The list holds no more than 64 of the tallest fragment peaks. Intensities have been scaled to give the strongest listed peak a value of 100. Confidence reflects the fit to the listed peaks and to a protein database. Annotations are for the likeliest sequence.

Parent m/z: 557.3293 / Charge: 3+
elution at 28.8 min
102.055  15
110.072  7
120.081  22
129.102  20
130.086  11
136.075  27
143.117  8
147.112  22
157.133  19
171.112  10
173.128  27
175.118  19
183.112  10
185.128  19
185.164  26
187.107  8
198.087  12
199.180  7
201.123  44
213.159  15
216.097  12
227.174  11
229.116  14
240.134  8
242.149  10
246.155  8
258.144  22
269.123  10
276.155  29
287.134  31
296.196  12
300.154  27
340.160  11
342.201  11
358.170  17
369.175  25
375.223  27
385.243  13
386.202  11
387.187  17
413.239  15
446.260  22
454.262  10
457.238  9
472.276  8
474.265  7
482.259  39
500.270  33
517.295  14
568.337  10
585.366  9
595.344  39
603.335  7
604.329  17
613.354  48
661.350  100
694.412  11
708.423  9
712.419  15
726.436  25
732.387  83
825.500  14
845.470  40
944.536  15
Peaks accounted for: 147.112 -> y1 +K, 276.155 -> y2 +E, 375.223 -> y3 +V, 446.260 -> y4 +A, 517.295 -> y5 +A, 604.329 -> y6 +S, 661.350 -> y7 +G, 732.387 -> y8 +A, 845.470 -> y9 +L, 944.536 -> y10 +V, 201.123 -> b2 +IS, 385.243 -> b4 +LA, 500.270 -> b5 +D, 613.354 -> b6 +L, 726.436 -> b7 +I, 825.500 -> b8 +V, 129.102 -> y1-H2O, 130.086 -> y1-NH3, 258.144 -> y2-H2O, 183.112 -> b2-H2O, 296.196 -> b3-H2O, 482.259 -> b5-H2O, 595.344 -> b6-H2O, 708.423 -> b7-H2O, 173.128 -> a2, 472.276 -> a5, 143.117 -> int AV-CO, 157.133 -> int LA-CO, 171.112 -> int AV, 185.128 -> int LA, 185.164 -> int IV-CO, 198.087 -> int AGS-H2O, 199.180 -> int LI-CO, 213.159 -> int IV, 216.097 -> int AGS, 227.174 -> int LI, 229.116 -> int DL, 242.149 -> int LAG, 287.134 -> int AGSA, 300.154 -> int LAD, 342.201 -> int DLI, 387.187 -> int SLAD, 413.239 -> int LADL, 102.055 -> immonium E
Candidate: ISLADLIVLAGSAAVEK
Match confidence: 99%
PTMs: none
Chemical formula: C75H132N18O24
Theoretical neutral mass: 1668.9662 Da
Intensity explained: 80%
Bond coverage: 14 of 16
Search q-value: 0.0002

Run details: The proteins had been digested by trypsin. How were the spectra acquired? On Q Exactive HF, using HCD.